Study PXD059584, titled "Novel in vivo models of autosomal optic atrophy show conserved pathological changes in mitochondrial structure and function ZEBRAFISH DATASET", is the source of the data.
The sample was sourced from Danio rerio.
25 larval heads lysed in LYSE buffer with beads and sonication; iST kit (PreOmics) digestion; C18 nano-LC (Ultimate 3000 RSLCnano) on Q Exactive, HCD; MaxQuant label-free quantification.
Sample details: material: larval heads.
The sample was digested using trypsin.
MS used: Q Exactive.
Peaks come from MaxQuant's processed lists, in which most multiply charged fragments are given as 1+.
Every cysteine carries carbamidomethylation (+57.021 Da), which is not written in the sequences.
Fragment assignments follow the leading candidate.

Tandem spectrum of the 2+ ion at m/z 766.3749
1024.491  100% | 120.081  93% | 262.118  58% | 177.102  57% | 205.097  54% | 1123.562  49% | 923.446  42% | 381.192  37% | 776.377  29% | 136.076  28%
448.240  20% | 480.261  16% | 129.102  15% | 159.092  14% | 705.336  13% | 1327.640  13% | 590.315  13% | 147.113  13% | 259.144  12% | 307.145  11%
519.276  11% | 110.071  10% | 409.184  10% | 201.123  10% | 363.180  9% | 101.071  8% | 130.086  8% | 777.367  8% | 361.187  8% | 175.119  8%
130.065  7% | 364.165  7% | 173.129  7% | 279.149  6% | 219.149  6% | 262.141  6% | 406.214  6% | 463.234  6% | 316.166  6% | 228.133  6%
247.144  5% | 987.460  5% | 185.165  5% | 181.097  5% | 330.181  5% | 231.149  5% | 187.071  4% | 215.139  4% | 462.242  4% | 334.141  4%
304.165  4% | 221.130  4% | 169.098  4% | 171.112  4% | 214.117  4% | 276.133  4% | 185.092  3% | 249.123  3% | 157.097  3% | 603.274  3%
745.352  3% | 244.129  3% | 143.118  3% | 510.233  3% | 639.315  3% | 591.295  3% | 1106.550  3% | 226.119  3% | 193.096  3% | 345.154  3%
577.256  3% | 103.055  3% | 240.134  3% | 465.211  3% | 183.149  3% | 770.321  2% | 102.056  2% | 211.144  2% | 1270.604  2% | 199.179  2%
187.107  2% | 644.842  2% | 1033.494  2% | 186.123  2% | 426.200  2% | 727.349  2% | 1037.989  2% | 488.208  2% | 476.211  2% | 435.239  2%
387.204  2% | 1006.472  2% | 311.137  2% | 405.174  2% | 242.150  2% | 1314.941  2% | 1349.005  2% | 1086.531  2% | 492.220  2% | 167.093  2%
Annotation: y1 = 147.113; y2 = 262.141; y4 = 448.240; y5 = 519.276; y6 = 590.315; y7 = 705.336; y8 = 776.377; y9 = 923.446; y10 = 1024.491; y11 = 1123.562; y13 = 1327.640; b2 = 205.097; b3 = 262.118; b4 = 409.184; b13 = 1270.604; y1-H2O = 129.102; y1-NH3 = 130.086; y2-H2O = 244.129; y10-H2O = 1006.472; y11-NH3 = 1106.550; b6-H2O = 591.295; a2 = 177.102; a4 = 381.192; internal SV-H2O = 169.098; internal VT-CO = 173.129; internal AD = 187.071; internal SV = 187.107; internal VT = 201.123; internal FV-CO = 219.149; internal TF-CO = 221.130; internal FV = 247.144; internal TF = 249.123; internal GFV = 304.165; internal FAD = 334.141; internal FADA = 405.174; Imm-F = 120.081
First choice: GFGFVTFADAASVDK
Probability: 99%
Also possible: none
Formula: C71H102N16O22
Error: -0.1 ppm
Protein: RNA-binding protein Musashi homolog 2 (msi2b, A0A8M3AIG3)
Protein's organism: Danio rerio
Residues the ladder does not order: G1-F2, S12-V13